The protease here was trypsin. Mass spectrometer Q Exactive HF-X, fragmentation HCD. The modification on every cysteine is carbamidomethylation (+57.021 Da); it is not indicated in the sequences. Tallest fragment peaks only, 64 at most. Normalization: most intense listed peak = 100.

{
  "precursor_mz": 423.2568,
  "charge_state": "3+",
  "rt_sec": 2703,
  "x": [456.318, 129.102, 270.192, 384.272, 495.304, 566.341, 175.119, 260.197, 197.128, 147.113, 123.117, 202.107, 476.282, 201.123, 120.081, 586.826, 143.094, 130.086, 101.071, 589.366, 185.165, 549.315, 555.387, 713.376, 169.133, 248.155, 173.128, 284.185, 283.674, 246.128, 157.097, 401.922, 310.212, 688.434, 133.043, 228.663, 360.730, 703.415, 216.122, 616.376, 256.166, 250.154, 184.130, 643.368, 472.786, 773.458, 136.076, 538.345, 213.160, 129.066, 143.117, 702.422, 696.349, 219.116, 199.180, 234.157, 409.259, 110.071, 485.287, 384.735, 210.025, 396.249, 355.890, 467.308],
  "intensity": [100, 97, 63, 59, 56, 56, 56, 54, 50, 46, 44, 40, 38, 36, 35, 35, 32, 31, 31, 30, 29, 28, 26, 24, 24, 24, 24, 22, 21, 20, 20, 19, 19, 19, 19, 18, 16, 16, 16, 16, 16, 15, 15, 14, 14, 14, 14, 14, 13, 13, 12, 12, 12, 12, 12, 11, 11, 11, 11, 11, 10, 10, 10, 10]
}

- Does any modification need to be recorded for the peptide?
  Yes. On the peptide: oxidation on M6.

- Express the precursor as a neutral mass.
  1266.749 Da; that is (m/z − 1.00728) times 3.

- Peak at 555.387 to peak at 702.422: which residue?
  gap=147.035; residue=methionine (M) with oxidation; residue mass=147.035

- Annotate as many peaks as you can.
  147.113 y1; 260.197 y2; 456.318 y4; 228.663 y4^2+; 555.387 y5; 702.422 y6; 773.458 y7; 270.192 b2; 495.304 b4; 248.155 b4^2+; 566.341 b5; 283.674 b5^2+; 713.376 b6; 129.102 y1-18; 130.086 y1-17; 175.119 b3-18^2+; 549.315 b5-17; 696.349 b6-17; 467.308 a4; 538.345 a5; 401.922 precursor-64^3+; 310.212 internal-PVL; 101.071 imm Q

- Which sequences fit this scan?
  1. RLPQAM[+15.9949]VPVLK [0.99]

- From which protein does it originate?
  ABC1 atypical kinase-like domain-containing protein (Esi_0018_0015, D7FNF4), residues 838 to 848.

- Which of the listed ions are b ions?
  b2, b4, b5 and b6.

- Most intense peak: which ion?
  The identity of the m/z 456.318 peak is y4: the last 4 residues (PVLK), charge 1+.